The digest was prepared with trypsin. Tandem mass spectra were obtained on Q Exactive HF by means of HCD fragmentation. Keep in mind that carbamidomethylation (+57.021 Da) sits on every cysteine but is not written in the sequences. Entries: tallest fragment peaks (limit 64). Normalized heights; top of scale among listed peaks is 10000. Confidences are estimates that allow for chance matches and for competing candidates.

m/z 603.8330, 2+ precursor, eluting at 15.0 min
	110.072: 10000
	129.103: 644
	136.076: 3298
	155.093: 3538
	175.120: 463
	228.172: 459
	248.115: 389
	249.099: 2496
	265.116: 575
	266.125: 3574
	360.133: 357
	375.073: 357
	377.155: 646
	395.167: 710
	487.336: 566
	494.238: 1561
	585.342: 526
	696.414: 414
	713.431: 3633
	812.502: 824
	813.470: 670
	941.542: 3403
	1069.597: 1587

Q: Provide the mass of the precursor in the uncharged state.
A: 1205.651 Da = 2 × (m/z − 1.00728).

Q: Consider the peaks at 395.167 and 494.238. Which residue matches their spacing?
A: The difference is 99.071, which corresponds to valine (V), residue mass 99.068.

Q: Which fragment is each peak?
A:
mz,ion
487.336,y4
713.431,y6
812.502,y7
941.542,y8
1069.597,y9
266.125,b2
395.167,b3
494.238,b4
129.103,y1-18
696.414,y6-17
248.115,b2-18
249.099,b2-17
377.155,b3-18
110.072,imm(H)

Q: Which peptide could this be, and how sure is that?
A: HQEVPEALRK
Est. probability: 99%

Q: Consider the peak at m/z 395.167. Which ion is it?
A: Ion: b3. m/z: 395.167. Corresponds to the first 3 residues (HQE), charge 1+.

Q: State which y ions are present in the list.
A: y4, y6, y7, y8 and y9.

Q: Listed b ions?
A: b2, b3 and b4.